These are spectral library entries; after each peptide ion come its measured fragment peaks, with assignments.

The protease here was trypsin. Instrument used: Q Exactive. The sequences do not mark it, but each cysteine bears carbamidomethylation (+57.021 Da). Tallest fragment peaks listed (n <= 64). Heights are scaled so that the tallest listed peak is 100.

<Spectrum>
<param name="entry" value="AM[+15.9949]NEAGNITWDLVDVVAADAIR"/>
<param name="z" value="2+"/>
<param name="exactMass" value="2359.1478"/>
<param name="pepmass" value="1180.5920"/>
<productMz>175.119 201.124 202.053 219.080 226.083 228.135 243.109 244.093 247.145 262.086 269.124 288.203 297.120 315.131 333.124 359.241 381.141 391.128 398.166 434.169 444.155 445.139 462.165 474.269 486.196 488.183 516.178 526.229 533.202 545.307 573.199 590.224 599.278 616.343 623.242 640.272 659.242 670.210 687.238 704.267 715.412 736.324 753.352 772.330 783.312 800.322 801.313 814.480 817.352 837.378 901.371 929.508 1028.578 1141.664 1256.687 1442.768 1525.799 1543.814 1546.793 1656.905 1770.944 1827.966 1899.014 1900.001</productMz>
<abundance>22 3 6 16 6 3 3 14 3 6 5 4 7 16 13 38 4 7 6 5 4 6 19 14 3 4 5 4 7 15 4 4 4 39 5 3 5 5 14 7 28 5 8 5 4 10 5 30 15 3 6 38 21 26 41 45 3 100 5 22 12 29 15 20</abundance>
<label>"y1" "" "" "b2" "internal NE-H2O" "internal NI" "internal AGN" "internal NE" "" "internal M[+15.9949]N" "b3-CH4SO" "y2" "internal NEA-H2O" "internal NEA" "b3" "y3" "" "internal M[+15.9949]NE" "b4-CH4SO" "a4" "b4-H2O" "b4-NH3" "b4" "y4" "" "" "b5-NH3" "b6-CH4SO" "b5" "y5" "b6-NH3" "b6" "" "y6" "" "b7-CH4SO" "" "" "b7-NH3" "b7" "y7" "" "b8-CH4SO" "" "" "b8-NH3" "" "y8" "b8" "" "b9-NH3" "y9" "y10" "y11" "y12" "y13" "y14-H2O" "y14" "" "y15" "y16" "y17" "y18" "y18 isotope"</label>
</Spectrum>
Confidence: very strong

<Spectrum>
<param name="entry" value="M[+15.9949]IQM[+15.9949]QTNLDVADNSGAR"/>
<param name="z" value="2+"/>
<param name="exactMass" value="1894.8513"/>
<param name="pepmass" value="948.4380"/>
<productMz>169.134 175.119 197.128 233.132 242.150 243.109 259.075 261.127 261.156 276.102 288.203 303.177 325.187 334.105 341.219 389.186 390.204 417.182 447.192 452.225 472.222 488.180 504.255 536.221 551.318 619.281 690.315 716.336 769.868 777.874 789.387 800.863 809.367 825.350 837.435 898.523 904.414 907.926 930.445 932.422 992.458 1017.499 1055.480 1065.557 1114.517 1131.544 1147.521 1171.515 1232.591 1261.548 1342.644 1343.639 1360.648 1374.646 1375.632 1387.721 1443.685 1465.715 1466.723 1488.667 1507.671 1554.724 1571.732 1618.730</productMz>
<abundance>19 48 17 63 8 15 12 26 16 22 21 8 24 7 28 57 23 17 13 15 14 13 65 19 7 34 79 14 18 7 51 7 20 8 22 15 100 7 15 20 7 49 8 7 13 62 15 8 66 28 7 20 34 7 15 7 30 14 14 13 27 8 14 14</abundance>
<label>"" "y1" "b2-CH4SO" "a2" "internal IQ" "" "" "b2" "" "internal QM[+15.9949]" "" "y3" "b3-CH4SO" "" "" "b3" "" "" "" "" "b4-CH4SO" "" "y5" "b4" "" "y6" "y7" "" "" "" "y8" "" "y15-H2O^2" "" "" "" "y9" "" "" "" "b8" "y10" "" "" "y11-NH3" "y11" "" "" "y12" "" "y13-H2O" "" "y13" "" "" "" "y14-CH4SO" "" "" "" "y14" "" "" "y15-NH3"</label>
</Spectrum>
Confidence: very strong

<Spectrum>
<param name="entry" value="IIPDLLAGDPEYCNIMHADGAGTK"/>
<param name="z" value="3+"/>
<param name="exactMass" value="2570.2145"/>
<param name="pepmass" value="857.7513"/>
<productMz>175.119 185.093 199.108 199.181 201.124 213.088 227.103 227.176 229.094 229.119 244.094 258.145 275.172 298.177 305.183 326.172 344.120 357.179 376.161 390.207 393.253 397.210 411.261 433.243 439.256 440.266 443.188 482.299 491.189 510.294 545.237 548.268 573.234 586.322 590.257 619.307 682.344 686.319 701.349 703.347 719.315 756.365 814.440 832.366 887.406 890.382 913.502 918.388 918.889 953.909 1000.489 1010.452 1012.572 1114.526 1115.544 1125.663 1173.539 1231.496 1272.724 1274.557 1310.706 1311.711 1437.633 1663.727</productMz>
<abundance>7 16 7 47 9 89 17 23 7 8 7 7 10 8 11 100 7 7 7 8 7 11 21 22 30 7 8 13 12 15 10 12 9 71 14 18 22 9 16 6 10 29 14 60 26 8 26 17 21 24 7 12 41 12 9 24 11 7 7 18 10 11 11 21</abundance>
<label>"" "" "" "a2" "" "" "" "b2" "" "" "internal AGD" "" "" "" "y3" "internal IPD" "" "internal LAGD" "" "" "" "" "a4" "y5" "b4" "" "" "" "" "internal PDLLA" "" "y6" "" "" "" "y7" "" "" "" "" "y13^2" "y8" "" "y15^2" "y9" "" "" "y17^2" "y17^2 isotope" "y18^2" "y10" "y19^2" "" "y11" "" "" "" "" "" "y12" "" "" "y13" "y15"</label>
</Spectrum>
Confidence: very strong